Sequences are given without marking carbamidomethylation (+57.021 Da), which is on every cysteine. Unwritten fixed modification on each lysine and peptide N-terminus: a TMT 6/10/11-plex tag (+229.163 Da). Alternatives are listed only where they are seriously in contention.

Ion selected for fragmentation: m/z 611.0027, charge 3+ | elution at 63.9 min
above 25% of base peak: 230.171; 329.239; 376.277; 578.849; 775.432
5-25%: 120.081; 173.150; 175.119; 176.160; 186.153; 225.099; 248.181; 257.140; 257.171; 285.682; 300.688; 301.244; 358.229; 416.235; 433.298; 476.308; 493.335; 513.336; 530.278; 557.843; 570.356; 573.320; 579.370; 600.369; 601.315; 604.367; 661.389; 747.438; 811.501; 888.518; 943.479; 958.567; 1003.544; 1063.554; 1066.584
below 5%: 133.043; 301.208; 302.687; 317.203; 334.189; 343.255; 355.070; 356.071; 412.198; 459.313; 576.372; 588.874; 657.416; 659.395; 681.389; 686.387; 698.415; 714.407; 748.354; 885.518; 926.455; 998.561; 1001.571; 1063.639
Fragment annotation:
120.08	imm. F
230.17	tag ion
257.17	y2^2
300.69	y3^2
301.24	a1
329.24	b1
376.28	y1
476.31	b2
513.34	y2
576.37	a3
600.37	y3
604.37	b3
661.39	b4
714.41	y4
747.44	a5
775.43	b5
888.52	b6
926.46	y6-17
943.48	y6
1003.54	b7
Peptide call: VFQGNLDNNSHK
Confidence: 99%
Mods: only the fixed ones
Error: +4.0 ppm
Organism: Mus musculus
Stretches of unproven order: none

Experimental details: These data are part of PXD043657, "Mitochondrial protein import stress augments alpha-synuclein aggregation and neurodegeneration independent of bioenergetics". Organism: Mus musculus. Sample details: material: spinal cord, Triton X-100 insoluble fraction; extract: 0.5% Triton X-100 insoluble fraction. Enzymatic digestion was performed using trypsin. MS/MS acquired on Orbitrap Fusion Lumos.